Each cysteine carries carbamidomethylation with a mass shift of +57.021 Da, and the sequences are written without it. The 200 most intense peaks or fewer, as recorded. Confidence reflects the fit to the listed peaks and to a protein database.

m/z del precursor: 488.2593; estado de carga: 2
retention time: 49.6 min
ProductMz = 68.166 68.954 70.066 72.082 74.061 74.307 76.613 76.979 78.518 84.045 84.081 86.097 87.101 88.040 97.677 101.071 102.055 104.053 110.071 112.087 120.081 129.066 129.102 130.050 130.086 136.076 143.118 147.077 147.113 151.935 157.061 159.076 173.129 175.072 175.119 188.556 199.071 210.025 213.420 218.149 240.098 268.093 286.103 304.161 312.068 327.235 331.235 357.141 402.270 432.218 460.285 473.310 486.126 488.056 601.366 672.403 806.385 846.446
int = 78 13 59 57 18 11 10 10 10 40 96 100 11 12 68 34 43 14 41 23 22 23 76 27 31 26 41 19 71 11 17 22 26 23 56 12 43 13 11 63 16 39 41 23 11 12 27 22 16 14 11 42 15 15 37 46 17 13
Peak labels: 147.11 y1 +K, 218.15 y2 +A, 331.24 y3 +I, 402.27 y4 +A, 473.31 y5 +A, 601.37 y6 +Q, 672.40 y7 +A, 130.05 b1 +[Acetyl]-S, 129.10 y1-H2O, 130.09 y1-NH3, 199.07 b2-H2O, 286.10 b3-H2O, 357.14 b4-H2O, 102.06 a1, 84.05 Imm-Q-NH3, 84.08 Imm-K-NH3, 86.10 Imm-L/I, 101.07 Imm-Q, 87.10 Imm-L/I M+1
Top hit: [Acetyl]-SSSAQAAIAK
Posterior probability: 0.99
Mods: acetylation on the N-terminus | Monoisotopic mass: 974.5033 Da | Error: +0.8 ppm | From protein: Uncharacterized protein (LtaPh_3330400, A0A640KX01) | Position in protein: 2-11 | Taxon: Leishmania tarentolae

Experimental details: The study's record names Leishmania tarentolae and Trypanosoma cruzi cruzi. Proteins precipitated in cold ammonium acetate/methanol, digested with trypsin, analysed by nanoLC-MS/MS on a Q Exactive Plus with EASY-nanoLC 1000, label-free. Proteins were cut into peptides with trypsin. Peptide fragmentation: HCD.